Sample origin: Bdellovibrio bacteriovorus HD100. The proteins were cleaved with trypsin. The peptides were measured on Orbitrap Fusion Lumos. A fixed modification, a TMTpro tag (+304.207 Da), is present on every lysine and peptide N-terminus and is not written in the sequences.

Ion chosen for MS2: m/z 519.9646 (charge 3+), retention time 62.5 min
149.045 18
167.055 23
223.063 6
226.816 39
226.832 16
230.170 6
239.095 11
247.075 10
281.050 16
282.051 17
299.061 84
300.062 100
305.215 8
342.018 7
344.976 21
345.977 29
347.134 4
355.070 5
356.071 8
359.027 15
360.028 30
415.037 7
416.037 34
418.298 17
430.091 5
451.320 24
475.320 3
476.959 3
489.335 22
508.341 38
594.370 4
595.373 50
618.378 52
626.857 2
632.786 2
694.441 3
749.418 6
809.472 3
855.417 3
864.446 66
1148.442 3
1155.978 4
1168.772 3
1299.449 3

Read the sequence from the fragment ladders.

Charge 3+ and m/z 519.9646 put the neutral mass of the precursor at 1556.872 Da.

y series, C-terminal residue first, counted from water plus a proton (19.018):
y1 451.320: +432.302 = K(+304.21)
y2 508.341: +57.021 = G
y3 595.373: +87.032 = S
y4 694.441: +99.068 = V
y5 809.472: +115.031 = D
Gap from the last y ion to MH+: 748.41 = a stretch of undetermined residues

b series | from N-terminus | start H+ (1.007):
b1 418.298: +417.291 = L/I with the terminal +304.21
b2 489.335: +71.037 = A
b3 618.378: +129.043 = E
b4 749.418: +131.040 = M
b5 864.446: +115.028 = D

This spectrum was matched to LAEMDVSGK, which has a computed mass of 1556.873 Da. These steps cannot tell L from I.

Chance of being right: 0.99
Annotation: whole tag (305.215), b1+ (418.298), y1+ (451.320), b2+ (489.335), y2+ (508.341), y3+ (595.373), b3+ (618.378), y4+ (694.441), b4+ (749.418), y5+ (809.472), b5+ (864.446)